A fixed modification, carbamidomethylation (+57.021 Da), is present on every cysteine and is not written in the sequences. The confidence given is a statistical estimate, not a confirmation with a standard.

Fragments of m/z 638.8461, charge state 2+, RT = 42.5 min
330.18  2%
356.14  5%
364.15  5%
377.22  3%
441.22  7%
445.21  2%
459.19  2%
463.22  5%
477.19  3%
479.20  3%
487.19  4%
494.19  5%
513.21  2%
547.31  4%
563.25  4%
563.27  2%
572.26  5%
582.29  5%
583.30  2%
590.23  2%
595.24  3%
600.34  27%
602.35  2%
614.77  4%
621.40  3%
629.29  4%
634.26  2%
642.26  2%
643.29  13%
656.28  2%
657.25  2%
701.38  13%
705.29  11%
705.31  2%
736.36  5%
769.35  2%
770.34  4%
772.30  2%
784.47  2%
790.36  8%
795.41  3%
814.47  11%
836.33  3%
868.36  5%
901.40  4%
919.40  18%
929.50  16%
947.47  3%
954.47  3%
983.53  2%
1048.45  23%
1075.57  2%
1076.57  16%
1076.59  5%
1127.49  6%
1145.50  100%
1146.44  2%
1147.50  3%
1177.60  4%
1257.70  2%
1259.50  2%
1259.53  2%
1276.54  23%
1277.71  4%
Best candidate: VTFDITPENLK, 0.99
Molecular formula: C58H93N13O19; Matched intensity: 22%; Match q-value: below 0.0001; Source protein: Periplasmic beta-glucosidase (bglX, A0A3M7L6Z4); Location: 730-740; Precursor neutral mass: 1275.678 Da; Residues whose order the peaks leave open: P7-K11
Fragment annotation: b3-H2O (330.18), b4-H2O (445.21), b4 (463.22), y5-NH3 (583.30), y5 (600.34), y6 (701.38), y7 (814.47), y8 (929.50), y9 (1076.57), y10 (1177.60)
Likely also present: MPEEFAMYMK, 2+, precursor 638.78. Ions: y3 (441.22), b4 (487.19), y4 (572.26), b5 (634.26), y5 (643.29), b6 (705.29), y6 (790.36), b7 (836.33), y7 (919.40), y8 (1048.45), y9 (1145.50)

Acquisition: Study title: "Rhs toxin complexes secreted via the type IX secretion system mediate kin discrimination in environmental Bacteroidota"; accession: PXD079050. The sample originates from Chryseobacterium nematophagum. Experimental condition: material: culture supernatant (secreted proteins); genotype: wild type; time: overnight culture; extract: TCA precipitation. Proteolysis: trypsin. Acquisition was done on timsTOF HT.